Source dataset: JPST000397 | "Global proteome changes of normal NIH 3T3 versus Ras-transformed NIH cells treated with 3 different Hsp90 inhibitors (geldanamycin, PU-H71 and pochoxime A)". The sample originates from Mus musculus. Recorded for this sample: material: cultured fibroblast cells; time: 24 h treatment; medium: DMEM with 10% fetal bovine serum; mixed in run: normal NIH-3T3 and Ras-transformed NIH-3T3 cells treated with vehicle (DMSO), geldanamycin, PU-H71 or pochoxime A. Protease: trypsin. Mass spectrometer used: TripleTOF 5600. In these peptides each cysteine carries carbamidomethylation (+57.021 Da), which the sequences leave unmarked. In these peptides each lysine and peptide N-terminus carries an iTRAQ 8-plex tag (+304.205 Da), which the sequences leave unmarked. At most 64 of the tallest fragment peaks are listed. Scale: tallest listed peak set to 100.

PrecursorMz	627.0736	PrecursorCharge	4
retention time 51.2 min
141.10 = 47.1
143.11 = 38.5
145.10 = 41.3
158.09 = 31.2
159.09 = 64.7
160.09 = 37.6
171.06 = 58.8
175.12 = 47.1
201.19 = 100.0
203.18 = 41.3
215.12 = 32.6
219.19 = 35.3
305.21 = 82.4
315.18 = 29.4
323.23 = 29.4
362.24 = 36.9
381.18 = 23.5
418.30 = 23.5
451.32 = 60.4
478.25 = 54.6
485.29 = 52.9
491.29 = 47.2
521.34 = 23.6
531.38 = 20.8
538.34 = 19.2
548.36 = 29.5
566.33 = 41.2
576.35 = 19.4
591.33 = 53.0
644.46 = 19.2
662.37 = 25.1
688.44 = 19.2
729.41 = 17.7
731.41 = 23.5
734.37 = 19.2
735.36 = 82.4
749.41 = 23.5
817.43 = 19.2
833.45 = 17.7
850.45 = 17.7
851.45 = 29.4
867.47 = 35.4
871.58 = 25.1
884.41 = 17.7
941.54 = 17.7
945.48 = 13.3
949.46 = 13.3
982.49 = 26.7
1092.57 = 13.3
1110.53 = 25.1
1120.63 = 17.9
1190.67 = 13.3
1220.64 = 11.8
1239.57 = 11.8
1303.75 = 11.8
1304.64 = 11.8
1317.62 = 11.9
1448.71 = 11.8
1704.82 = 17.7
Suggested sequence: WEDVKEEMTSALATMR - 99%
PTMs: only the fixed ones; Elemental formula: C94[13C]14H177N27[15N]2O34S2; Theoretical neutral mass: 2504.2865 Da; Intensity explained: 26%; Taxon: Mus musculus
Fragment ions:
735.36  b3+
159.09  W immonium
478.25  y4+
591.33  y5+
491.29  b1+
175.12  y1+
158.09  y1-NH3+
662.37  y6+
1110.53  y10+
749.41  y7+
850.45  y8+
1239.57  y11+